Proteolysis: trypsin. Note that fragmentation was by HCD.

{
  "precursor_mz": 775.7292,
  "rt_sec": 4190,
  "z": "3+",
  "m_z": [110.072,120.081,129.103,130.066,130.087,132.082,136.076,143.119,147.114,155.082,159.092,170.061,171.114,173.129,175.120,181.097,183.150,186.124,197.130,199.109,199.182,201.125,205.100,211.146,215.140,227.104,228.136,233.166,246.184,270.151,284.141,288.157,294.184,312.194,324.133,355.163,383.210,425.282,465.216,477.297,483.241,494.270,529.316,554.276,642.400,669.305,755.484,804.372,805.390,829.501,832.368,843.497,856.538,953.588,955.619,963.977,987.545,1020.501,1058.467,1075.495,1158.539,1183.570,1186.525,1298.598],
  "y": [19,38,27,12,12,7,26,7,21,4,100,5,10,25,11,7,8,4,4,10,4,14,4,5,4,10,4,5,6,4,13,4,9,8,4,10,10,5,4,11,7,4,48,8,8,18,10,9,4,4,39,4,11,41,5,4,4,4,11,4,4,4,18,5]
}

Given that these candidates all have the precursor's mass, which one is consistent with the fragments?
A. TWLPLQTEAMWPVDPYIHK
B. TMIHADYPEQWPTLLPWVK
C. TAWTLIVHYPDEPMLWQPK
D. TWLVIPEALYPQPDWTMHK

B = TMIHADYPEQWPTLLPWVK. Matched b and y ion counts: 1 for A, 15 for B, 1 for C and 1 for D.

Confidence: very strong, 98%
Fragment matches: 110.072 -> imm. H, 129.103 -> y1-H2O, 130.087 -> y1-NH3, 136.076 -> imm. Y, 147.114 -> y1, 159.092 -> imm. W, 171.114 -> int(PT-CO), 181.097 -> int(PT-H2O), 183.150 -> int(LP-CO), 197.130 -> int(TL-H2O), 199.109 -> int(PT), 205.100 -> a2, 211.146 -> int(LP), 215.140 -> int(TL), 227.104 -> int(PE), 246.184 -> y2, 284.141 -> int(WP), 294.184 -> int(PTL-H2O), 312.194 -> int(PTL), 324.133 -> int(HAD), 355.163 -> int(PEQ), 383.210 -> int(PWV), 465.216 -> b8^2, 477.297 -> y8^2, 483.241 -> b4, 529.316 -> y4, 554.276 -> b5, 642.400 -> y5, 669.305 -> b6, 755.484 -> y6, 804.372 -> a7, 832.368 -> b7, 856.538 -> y7, 953.588 -> y8, 1058.467 -> b9, 1186.525 -> b10